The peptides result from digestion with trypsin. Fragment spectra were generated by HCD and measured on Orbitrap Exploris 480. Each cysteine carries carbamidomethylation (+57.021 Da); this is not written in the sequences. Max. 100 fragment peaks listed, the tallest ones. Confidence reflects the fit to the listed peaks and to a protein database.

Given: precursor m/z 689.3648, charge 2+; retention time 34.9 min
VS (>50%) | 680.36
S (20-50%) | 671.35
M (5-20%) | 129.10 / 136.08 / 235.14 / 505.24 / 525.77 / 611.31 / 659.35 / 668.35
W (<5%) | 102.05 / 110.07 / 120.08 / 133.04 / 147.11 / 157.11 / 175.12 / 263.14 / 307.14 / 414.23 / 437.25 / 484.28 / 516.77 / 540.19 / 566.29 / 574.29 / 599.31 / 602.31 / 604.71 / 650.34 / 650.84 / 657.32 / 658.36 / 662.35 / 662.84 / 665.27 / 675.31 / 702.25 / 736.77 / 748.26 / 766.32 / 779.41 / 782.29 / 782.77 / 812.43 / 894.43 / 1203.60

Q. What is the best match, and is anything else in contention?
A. VIDRDGREVYR
Posterior probability: 0.99
Also possible: none

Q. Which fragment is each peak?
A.
175.12,y1
437.25,y3
566.29,y4
779.41,y6
894.43,y7
525.77,y8++
484.28,b4
599.31,b5
812.43,b7
1203.60,b10
602.31,b10++
157.11,y1-H2O
516.77,y8-H2O++
574.29,y9-H2O++
680.36,precursor-H2O++
235.14,int. VY-CO
263.14,int. VY
102.05,Imm-E
136.08,Imm-Y

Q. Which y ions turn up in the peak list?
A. y1, y3, y4, y6, y7 and y8.

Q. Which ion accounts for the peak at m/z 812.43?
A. The ion b7 gives the peak at m/z 812.43; it corresponds to the first 7 residues (VIDRDGR), charge 1+.